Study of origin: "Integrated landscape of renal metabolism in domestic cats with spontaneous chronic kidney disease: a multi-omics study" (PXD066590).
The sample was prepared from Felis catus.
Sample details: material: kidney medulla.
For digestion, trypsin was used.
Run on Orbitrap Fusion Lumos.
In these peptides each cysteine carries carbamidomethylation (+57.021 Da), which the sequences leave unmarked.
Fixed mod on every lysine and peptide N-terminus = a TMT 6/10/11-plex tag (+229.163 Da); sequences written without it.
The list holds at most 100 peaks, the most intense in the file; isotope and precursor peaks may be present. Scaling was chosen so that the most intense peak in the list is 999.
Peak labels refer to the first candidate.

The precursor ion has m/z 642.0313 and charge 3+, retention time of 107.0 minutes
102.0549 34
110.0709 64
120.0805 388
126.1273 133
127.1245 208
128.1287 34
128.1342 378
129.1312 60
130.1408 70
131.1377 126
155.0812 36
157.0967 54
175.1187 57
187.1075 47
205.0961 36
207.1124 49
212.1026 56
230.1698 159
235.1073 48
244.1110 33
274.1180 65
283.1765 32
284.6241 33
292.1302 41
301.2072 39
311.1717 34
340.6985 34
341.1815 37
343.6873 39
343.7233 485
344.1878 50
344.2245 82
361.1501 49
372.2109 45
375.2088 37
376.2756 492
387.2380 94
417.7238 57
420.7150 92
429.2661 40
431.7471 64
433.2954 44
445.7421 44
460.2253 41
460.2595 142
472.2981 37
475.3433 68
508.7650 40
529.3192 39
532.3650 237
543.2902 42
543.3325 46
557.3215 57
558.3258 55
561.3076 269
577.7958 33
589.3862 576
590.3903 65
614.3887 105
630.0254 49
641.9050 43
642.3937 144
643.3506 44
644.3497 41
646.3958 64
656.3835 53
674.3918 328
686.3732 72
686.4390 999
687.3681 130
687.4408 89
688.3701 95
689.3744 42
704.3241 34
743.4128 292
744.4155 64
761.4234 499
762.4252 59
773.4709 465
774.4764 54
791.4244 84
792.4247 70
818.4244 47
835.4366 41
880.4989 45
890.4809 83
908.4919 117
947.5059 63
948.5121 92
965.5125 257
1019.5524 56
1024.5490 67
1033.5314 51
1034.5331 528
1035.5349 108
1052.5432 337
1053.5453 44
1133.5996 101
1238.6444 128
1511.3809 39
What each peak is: 376.28 y1 +K, 475.34 y2 +V, 532.37 y3 +G, 589.39 y4 +G, 686.44 y5 +P, 343.72 y5^2+, 773.47 y6 +S, 387.24 y6^2+, 460.26 b2 +TE, 561.31 b3 +T, 674.39 b4 +I, 761.42 b5 +S, 908.49 b6 +F, 965.51 b7 +G, 1052.54 b8 +S, 1238.64 b10 +VS, 656.38 b4-H2O, 743.41 b5-H2O, 890.48 b6-H2O, 947.51 b7-H2O, 1034.53 b8-H2O, 1133.60 b9-H2O, 646.40 a4, 880.50 a6, 1024.55 a8, 155.08 int PG, 157.10 int GV, 187.11 int SV, 205.10 int FG, 207.11 int SF-CO, 212.10 int PGG, 235.11 int SF, 274.12 int SFG-H2O, 292.13 int SFG, 311.17 int PGGV, 341.18 int VSPG, 102.05 E immonium, 120.08 F immonium, 230.17 intact tag, 126.13 reporter, 127.12 reporter, 128.13 reporter, 128.13 reporter, 129.13 reporter, 130.14 reporter, 131.14 reporter, 344.22 y5^2+ isotope, 590.39 y4 isotope, 687.44 y5 isotope, 744.42 b5-H2O isotope, 762.43 b5 isotope, 774.48 y6 isotope, 1035.53 b8-H2O isotope, 1053.55 b8 isotope
Candidate peptides:
- TETISFGSVSPGGVK	0.99
Calculated monoisotopic mass: 1923.0719 Da | Intensity explained: 79% | Bonds covered: 13 of 14 | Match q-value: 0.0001 | Protein match: FERM domain-containing protein (EPB41L3, A0ABI7W948) | Protein's organism: Felis catus